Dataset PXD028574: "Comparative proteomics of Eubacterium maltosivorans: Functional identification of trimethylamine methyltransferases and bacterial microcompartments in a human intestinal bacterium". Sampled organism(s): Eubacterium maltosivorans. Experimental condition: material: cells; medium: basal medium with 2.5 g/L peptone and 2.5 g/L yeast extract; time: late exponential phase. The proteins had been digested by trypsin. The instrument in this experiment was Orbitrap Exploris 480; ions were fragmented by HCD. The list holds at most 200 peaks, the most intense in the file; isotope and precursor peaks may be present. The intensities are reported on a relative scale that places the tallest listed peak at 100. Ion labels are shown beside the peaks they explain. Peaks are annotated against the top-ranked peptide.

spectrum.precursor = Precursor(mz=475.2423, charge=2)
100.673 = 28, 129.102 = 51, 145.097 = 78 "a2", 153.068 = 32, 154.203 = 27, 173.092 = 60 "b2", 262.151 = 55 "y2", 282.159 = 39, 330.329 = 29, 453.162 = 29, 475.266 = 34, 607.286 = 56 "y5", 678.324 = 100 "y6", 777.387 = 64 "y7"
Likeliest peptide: TAVAVMDSR (prob. 99%)
PTMs: none
Molecular formula: C38H68N12O14S
Mass error: +0.2 ppm
Intensity explained: 61%
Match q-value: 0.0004
Source protein: Acetyl-coenzyme A carboxylase carboxyl transferase subunit beta (accD, A0A4P9C3Z4)
Protein positions: 128-136
Observed mass: 948.470 Da
Order not shown by the fragments: T1-A2, V5-D7, S8-R9